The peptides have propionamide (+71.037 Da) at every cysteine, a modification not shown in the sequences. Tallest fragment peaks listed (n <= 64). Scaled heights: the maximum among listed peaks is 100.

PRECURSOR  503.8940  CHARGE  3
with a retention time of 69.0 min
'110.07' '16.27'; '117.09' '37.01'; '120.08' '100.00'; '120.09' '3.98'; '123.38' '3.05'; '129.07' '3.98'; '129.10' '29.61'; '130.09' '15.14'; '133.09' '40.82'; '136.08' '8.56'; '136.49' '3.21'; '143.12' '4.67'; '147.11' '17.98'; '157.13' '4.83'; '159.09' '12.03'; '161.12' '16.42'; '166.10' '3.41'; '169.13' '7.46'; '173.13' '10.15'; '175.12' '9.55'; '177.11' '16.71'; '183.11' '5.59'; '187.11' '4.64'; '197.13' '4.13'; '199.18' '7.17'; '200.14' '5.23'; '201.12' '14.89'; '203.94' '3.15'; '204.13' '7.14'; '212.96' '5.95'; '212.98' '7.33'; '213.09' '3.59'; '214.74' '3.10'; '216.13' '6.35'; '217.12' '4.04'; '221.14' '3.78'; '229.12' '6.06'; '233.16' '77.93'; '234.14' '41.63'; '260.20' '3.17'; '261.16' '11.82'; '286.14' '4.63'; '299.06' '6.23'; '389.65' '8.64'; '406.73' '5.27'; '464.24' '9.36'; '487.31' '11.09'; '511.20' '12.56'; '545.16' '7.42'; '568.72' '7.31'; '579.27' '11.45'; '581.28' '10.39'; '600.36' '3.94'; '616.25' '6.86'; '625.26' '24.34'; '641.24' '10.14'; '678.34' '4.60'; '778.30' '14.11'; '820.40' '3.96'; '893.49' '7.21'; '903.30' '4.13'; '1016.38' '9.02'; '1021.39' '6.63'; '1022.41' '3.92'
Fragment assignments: none
Likeliest peptide: unidentified
Precursor neutral mass: 1508.660 Da

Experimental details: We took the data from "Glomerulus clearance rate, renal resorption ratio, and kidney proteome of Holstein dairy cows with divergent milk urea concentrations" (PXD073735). Sample: Bos taurus. Conditions of this sample: strain: German Holstein; material: kidney cortex and medulla; medium: total mixed ration, 15% crude protein. Proteins were cut into peptides with trypsin. Spectra from Q Exactive HF.